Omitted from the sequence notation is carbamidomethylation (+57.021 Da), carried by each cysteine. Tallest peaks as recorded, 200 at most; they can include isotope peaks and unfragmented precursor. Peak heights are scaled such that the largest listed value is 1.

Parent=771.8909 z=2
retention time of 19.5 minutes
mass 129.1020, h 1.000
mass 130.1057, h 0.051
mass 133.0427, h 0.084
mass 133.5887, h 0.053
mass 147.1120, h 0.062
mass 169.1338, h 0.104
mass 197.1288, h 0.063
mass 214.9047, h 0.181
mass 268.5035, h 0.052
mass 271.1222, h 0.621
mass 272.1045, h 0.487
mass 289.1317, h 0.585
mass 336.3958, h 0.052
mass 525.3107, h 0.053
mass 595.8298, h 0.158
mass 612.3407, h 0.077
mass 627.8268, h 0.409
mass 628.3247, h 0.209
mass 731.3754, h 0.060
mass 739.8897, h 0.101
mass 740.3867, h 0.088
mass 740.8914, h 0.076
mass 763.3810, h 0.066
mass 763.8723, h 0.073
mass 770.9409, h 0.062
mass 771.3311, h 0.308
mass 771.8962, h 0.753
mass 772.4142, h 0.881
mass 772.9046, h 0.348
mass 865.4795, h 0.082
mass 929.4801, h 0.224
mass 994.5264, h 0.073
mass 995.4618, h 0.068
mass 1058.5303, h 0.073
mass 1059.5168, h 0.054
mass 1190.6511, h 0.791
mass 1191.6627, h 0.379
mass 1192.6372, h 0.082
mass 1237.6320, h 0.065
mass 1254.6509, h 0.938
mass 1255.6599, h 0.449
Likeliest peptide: CKPVEGM[Oxidation]LSHQLK, confident, 99%
Modifications: oxidation on M7; Molecular formula: C65H111N19O20S2; Monoisotopic mass: 1541.7694 Da; Explained intensity: 71%; Observed mass: 1541.767 Da; Stretches of unproven order: C1-K2, P3-V4, G6-L8, H10-L12
Peak labels:
- y1-18, 129.1020
- y1-18 M+1, 130.1057
- a1, 133.0427
- y1, 147.1120
- PV-28 internal, 169.1338
- PV internal, 197.1288
- b2-18, 271.1222
- b2-17, 272.1045
- b2, 289.1317
- y4, 525.3107
- y11-64(2+), 595.8298
- y5, 612.3407
- y11(2+), 627.8268
- y11(2+) M+1, 628.3247
- precursor-64(2+), 739.8897
- precursor-64(2+) M+1, 740.3867
- precursor-64(2+) M+2, 740.8914
- precursor-17(2+), 763.3810
- y8-64, 865.4795
- y8, 929.4801
- y9-64, 994.5264
- y9, 1058.5303
- y11-64, 1190.6511
- y11-64 M+1, 1191.6627
- y11-17, 1237.6320
- y11, 1254.6509
- y11 M+1, 1255.6599

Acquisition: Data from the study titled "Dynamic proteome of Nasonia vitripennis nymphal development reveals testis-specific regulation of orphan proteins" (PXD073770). The sample was taken from Nasonia vitripennis. Protease: trypsin. The data come from Q Exactive HF.